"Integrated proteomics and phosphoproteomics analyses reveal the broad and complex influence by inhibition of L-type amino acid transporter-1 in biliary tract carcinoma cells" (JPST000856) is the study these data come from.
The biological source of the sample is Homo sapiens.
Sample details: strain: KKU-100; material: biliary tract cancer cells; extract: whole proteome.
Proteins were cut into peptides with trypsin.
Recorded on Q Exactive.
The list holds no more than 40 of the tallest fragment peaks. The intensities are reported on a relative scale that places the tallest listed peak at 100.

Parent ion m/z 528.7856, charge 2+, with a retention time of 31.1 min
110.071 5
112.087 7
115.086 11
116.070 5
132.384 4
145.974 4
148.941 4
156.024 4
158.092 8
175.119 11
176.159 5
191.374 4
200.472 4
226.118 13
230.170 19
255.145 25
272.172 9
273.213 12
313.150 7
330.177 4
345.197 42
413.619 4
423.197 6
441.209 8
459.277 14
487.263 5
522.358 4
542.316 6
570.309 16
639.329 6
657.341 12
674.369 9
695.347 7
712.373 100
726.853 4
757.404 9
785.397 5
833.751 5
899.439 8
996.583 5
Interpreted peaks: y(1)+ +R = 175.119, y(2)+ +P = 272.172, y(4)+ +SQ = 487.263, y(6)+ +PQ = 712.373, b(1)+ +[TMT6plex]-D = 345.197, b(3)+ +PQ = 570.309, b(4)+ +S = 657.341, b(5)+ +Q = 785.397, y(1)-NH3+ = 158.092, y(2)-NH3+ = 255.145, y(6)-NH3+ = 695.347, b(4)-H2O+ = 639.329, a(3)+ = 542.316, a(5)+ = 757.404, int(PQ) = 226.118, int(PQS) = 313.150, int(PQSQ) = 441.209, imm(R-NH3) = 112.087, cleaved tag = 230.170
Rank 1: [TMT6plex]-DPQSQPR (prob. 98%)
Modified residues: a TMT 6/10/11-plex tag on the N-terminus
Calculated mass: 1055.5563 Da
Explained intensity: 72%
Bond coverage: 5 of 6
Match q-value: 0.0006
Protein: R3H domain-containing protein 1 (R3HDM1, Q15032)
Position in protein: 1020-1026
Protein's organism: Homo sapiens
Measured neutral mass: 1055.557 Da
Residues whose order the peaks leave open: P2-Q3